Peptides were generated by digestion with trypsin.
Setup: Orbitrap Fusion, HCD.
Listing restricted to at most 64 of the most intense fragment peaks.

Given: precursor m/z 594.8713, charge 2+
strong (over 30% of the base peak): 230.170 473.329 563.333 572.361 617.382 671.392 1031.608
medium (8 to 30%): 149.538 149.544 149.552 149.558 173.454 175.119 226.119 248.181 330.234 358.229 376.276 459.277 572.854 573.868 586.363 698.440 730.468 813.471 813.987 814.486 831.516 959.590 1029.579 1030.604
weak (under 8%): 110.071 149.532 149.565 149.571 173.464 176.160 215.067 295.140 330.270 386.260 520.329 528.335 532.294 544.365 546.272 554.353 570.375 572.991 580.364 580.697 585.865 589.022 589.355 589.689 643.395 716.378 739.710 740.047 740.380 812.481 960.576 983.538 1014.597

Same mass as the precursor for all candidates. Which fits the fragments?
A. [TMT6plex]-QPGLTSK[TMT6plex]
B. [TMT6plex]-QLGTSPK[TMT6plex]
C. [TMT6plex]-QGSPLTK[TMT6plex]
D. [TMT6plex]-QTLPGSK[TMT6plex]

Best fit: D

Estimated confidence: high, 95%
What each peak is: 376.276 (y1); 520.329 (y3); 617.382 (y4); 730.468 (y5); 831.516 (y6); 358.229 (b1); 459.277 (b2); 572.361 (b3); 813.471 (b6); 814.486 (y6-NH3); 554.353 (b3-H2O); 330.234 (a1); 544.365 (a3); 585.865 (prec-H2O^2+); 586.363 (prec-NH3^2+); 230.170 (whole tag)